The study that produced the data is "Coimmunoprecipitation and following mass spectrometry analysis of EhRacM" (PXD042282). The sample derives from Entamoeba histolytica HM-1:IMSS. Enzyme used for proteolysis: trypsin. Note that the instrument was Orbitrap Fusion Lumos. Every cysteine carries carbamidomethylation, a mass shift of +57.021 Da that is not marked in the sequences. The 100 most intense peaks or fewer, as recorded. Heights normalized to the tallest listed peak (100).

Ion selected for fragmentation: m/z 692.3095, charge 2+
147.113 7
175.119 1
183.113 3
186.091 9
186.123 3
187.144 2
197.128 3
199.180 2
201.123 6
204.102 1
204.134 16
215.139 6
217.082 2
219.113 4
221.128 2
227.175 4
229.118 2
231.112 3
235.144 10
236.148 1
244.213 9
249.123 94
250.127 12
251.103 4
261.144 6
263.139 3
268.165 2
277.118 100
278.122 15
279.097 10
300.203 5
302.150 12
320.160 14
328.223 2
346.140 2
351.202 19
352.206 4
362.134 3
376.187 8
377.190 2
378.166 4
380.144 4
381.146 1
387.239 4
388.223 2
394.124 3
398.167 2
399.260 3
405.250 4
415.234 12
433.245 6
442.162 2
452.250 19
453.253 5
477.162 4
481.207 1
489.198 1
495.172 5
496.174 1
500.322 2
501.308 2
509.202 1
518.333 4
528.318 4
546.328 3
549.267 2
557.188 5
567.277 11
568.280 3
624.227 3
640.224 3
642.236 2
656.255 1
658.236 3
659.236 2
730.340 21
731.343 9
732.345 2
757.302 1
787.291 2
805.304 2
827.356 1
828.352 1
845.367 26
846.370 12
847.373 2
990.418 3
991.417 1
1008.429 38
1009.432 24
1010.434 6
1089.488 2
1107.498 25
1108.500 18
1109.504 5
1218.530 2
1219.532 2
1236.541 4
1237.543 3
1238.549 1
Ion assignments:
147.113  y_1
204.134  y_2
351.202  y_3
452.250  y_4
567.277  y_5
730.340  y_6
845.367  y_7
1008.429  y_8
1107.498  y_9
1236.541  y_10
277.118  b_2
376.187  b_3
186.123  y_2-18
549.267  y_5-18
827.356  y_7-18
990.418  y_8-18
1089.488  y_9-18
1218.530  y_10-18
249.123  a_2
201.123  internal EV-28
217.082  internal DT
229.118  internal EV
235.144  internal VY-28
251.103  internal YD-28
263.139  internal VY
279.097  internal YD
362.134  internal YDT-18
378.166  internal VYD
380.144  internal YDT
394.124  internal DYD
442.162  internal YDY
495.172  internal DYDT
557.188  internal YDYD
236.148  internal VY-28 iso1
250.127  a_2 iso1
278.122  b_2 iso1
352.206  y_3 iso1
377.190  b_3 iso1
381.146  internal YDT iso1
453.253  y_4 iso1
496.174  internal DYDT iso1
568.280  y_5 iso1
731.343  y_6 iso1
732.345  y_6 iso2
828.352  y_7-18 iso1
846.370  y_7 iso1
847.373  y_7 iso2
991.417  y_8-18 iso1
1009.432  y_8 iso1
1010.434  y_8 iso2
1108.500  y_9 iso1
1109.504  y_9 iso2
1219.532  y_10-18 iso1
1237.543  y_10 iso1
1238.549  y_10 iso2
Top hit: FEVYDYDTFGK [very strong]
Modifications: none | Chemical formula: C66H86N12O21 | Precursor mass error: +1.0 ppm | Share of listed intensity explained: 78% | Bond coverage: 10 of 10 | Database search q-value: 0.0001 | Protein: C2 domain containing protein (EHI_069320, C4LWM0) | Position in protein: 65-75 | Stretches of unproven order: none